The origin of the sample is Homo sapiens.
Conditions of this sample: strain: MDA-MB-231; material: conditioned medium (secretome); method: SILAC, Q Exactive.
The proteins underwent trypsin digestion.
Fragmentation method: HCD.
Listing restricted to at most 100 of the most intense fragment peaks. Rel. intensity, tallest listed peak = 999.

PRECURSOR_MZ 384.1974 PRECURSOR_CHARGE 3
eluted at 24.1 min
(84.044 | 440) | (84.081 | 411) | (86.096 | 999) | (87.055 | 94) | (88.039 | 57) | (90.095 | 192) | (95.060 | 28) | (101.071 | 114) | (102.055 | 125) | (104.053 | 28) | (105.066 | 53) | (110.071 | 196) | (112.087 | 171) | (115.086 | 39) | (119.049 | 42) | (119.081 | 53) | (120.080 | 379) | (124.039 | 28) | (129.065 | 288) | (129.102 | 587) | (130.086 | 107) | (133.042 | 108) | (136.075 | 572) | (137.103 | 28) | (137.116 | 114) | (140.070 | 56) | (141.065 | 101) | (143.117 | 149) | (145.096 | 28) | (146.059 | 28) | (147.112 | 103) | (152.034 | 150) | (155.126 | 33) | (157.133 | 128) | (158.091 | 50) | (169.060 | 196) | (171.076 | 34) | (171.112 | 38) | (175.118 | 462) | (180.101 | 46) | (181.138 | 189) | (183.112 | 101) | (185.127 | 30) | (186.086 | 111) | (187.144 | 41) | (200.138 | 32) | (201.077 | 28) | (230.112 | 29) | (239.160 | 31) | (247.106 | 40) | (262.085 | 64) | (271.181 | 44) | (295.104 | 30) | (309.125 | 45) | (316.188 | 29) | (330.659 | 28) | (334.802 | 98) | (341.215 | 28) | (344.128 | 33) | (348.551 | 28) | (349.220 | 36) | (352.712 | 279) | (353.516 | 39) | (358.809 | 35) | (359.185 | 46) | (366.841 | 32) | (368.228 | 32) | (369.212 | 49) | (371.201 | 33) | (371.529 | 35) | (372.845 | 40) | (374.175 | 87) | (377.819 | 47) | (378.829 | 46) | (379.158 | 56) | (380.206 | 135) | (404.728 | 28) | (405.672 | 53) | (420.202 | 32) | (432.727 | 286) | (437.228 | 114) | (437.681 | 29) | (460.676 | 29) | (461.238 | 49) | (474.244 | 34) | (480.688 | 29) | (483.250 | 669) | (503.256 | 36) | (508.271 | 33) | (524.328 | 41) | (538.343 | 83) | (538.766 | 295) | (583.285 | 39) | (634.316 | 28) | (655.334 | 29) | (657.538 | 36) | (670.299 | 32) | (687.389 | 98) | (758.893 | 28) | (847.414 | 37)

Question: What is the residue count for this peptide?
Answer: Number of residues: 9.

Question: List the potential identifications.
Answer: GQTC[Carbamidomethyl]YRPLR
Confidence: firm
Alternative assignments: none

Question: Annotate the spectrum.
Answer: 84.044 = immonium Q-17, 86.096 = immonium L/I, 101.071 = immonium Q, 112.087 = immonium R-17, 133.042 = immonium C(cam), 136.075 = immonium Y, 158.091 = a2, 169.060 = b2-17, 175.118 = y1, 186.086 = b2, 271.181 = y4^2, 352.712 = y5^2, 368.228 = y3-17, 432.727 = y6^2, 474.244 = y7-18^2, 483.250 = y7^2, 524.328 = y4-17, 538.766 = y8-17^2, 687.389 = y5-17, 847.414 = y6-17

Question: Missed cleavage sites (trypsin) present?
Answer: The peptide contains none.

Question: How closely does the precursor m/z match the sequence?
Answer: -0.8 ppm, based on a calculated m/z of 384.1977.